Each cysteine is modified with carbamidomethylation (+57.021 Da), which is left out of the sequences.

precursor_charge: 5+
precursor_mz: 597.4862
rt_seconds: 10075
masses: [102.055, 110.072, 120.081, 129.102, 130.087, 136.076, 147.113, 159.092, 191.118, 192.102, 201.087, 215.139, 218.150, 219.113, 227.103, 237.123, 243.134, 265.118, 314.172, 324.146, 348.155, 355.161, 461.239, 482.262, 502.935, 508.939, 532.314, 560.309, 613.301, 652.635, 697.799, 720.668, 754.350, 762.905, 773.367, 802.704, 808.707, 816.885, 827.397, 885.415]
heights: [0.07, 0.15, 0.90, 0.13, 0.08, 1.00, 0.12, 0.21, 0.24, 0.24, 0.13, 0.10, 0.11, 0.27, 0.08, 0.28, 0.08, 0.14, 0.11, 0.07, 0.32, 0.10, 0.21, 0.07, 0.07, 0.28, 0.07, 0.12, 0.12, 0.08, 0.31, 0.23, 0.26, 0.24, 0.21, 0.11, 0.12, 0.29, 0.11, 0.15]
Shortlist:
#1 FAELVYTGFWHSPECEFVRHCIAK (0.99)
Chemical formula: C138H195N35O36S2
Calculated monoisotopic mass: 2982.3945 Da
Explained intensity: 80%
Cleavages seen: 12 of 23
Protein: Argininosuccinate synthase (ASS1, P00966)
Species: Homo sapiens
Fragment assignments: 147.113 -> y1; 218.150 -> y2; 773.367 -> y12²⁺; 816.885 -> y13²⁺; 885.415 -> y14²⁺; 652.635 -> y15³⁺; 720.668 -> y17³⁺; 754.350 -> y18³⁺; 808.707 -> y19³⁺; 219.113 -> b2; 348.155 -> b3; 461.239 -> b4; 560.309 -> b5; 129.102 -> y1-H2O; 130.087 -> y1-NH3; 191.118 -> a2; 532.314 -> a5; 201.087 -> int(AE); 215.139 -> int(EL-CO); 227.103 -> int(PE); 237.123 -> int(YT-CO); 243.134 -> int(EL); 265.118 -> int(YT); 314.172 -> int(AEL); 324.146 -> int(WH); 102.055 -> immonium E; 110.072 -> immonium H; 120.081 -> immonium F; 136.076 -> immonium Y; 159.092 -> immonium W

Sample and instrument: The material is from Homo sapiens. Sample details: method: Q Exactive, LC-MS/MS. Digestion enzyme: trypsin. Spectra were acquired by HCD fragmentation.